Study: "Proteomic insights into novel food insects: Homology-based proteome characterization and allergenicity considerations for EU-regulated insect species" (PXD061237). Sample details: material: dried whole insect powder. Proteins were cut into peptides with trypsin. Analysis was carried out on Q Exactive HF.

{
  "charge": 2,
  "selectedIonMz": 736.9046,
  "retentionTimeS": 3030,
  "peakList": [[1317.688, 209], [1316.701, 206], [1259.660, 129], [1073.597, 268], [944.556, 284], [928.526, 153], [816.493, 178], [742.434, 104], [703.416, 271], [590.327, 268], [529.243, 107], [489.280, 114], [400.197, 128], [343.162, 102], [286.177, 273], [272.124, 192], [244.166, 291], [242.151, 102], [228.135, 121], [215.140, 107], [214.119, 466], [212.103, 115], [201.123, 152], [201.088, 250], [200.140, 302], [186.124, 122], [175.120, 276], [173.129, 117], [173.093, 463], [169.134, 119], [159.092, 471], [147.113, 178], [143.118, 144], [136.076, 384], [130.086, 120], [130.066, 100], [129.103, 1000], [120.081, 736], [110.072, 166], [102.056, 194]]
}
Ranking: {"[+57.0215]-VGWEQLLTSINR": 0.85}
Chemical formula: C65H105N19O20
Theoretical neutral mass: 1471.7783 Da
Cleavages seen: 9 of 11
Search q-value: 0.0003
Residues the ladder does not order: S9-N11
Fragment matches: 102.06 (imm. E), 129.10 (a1), 159.09 (imm. W), 173.13 (internal SI-CO), 175.12 (y1), 186.12 (a2), 200.14 (internal IN-CO), 201.12 (internal SI), 214.12 (b2), 215.14 (internal LT), 228.14 (internal IN), 242.15 (internal QL), 400.20 (b3), 489.28 (y4), 529.24 (b4), 590.33 (y5), 703.42 (y6), 816.49 (y7), 944.56 (y8), 1073.60 (y9), 1316.70 (y11)